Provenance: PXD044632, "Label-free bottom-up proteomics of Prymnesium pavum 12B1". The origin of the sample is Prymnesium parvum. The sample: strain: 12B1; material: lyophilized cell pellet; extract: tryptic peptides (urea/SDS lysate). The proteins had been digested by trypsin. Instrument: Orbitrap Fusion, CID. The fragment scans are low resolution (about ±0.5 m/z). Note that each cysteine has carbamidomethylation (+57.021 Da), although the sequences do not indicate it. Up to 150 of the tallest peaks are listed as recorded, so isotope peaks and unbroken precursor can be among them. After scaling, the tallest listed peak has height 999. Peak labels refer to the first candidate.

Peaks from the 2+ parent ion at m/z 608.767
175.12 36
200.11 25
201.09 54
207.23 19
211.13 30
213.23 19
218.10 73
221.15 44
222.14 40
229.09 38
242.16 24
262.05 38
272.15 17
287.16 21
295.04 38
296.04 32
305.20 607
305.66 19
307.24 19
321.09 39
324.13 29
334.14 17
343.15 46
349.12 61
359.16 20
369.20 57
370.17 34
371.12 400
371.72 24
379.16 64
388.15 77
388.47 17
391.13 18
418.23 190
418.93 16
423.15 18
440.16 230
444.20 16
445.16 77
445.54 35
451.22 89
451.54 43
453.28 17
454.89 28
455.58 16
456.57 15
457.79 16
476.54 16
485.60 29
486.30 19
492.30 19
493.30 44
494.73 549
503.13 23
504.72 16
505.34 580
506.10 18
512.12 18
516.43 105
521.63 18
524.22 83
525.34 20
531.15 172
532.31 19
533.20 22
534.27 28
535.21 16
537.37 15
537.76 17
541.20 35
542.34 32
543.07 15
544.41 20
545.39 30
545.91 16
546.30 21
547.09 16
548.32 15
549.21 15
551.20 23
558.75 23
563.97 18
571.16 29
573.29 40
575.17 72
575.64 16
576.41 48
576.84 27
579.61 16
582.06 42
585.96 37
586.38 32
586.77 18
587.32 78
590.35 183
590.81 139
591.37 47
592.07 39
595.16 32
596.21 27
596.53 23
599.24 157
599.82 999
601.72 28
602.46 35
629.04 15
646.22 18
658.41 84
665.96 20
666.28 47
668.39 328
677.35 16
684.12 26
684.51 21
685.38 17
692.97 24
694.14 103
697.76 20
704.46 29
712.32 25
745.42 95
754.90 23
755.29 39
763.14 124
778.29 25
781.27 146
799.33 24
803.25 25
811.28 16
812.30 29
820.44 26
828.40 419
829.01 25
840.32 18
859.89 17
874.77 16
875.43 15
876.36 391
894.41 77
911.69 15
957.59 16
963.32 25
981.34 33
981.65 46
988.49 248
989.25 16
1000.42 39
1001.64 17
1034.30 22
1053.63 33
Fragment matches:
b2-H2O: 211.13
y2: 218.10
b2: 229.09
y3-H2O: 287.16
y3: 305.20
b3-H2O: 371.12
y4: 418.23
y8^2: 494.73
y5: 505.34
b4-H2O: 531.15
b4-H2O 13C: 532.31
precursor-H2O^2: 599.82
y6: 668.39
b5-H2O: 694.14
b5: 712.32
b6-H2O: 781.27
b6: 799.33
y7: 828.40
b7-H2O: 894.41
y8: 988.49
Candidate sequences:
  EVCCYSISAK, 0.99
Modified residues: only the fixed ones | Share of listed intensity explained: 50% | Backbone bonds with an ion: 7 of 9 | Observed mass: 1215.519 Da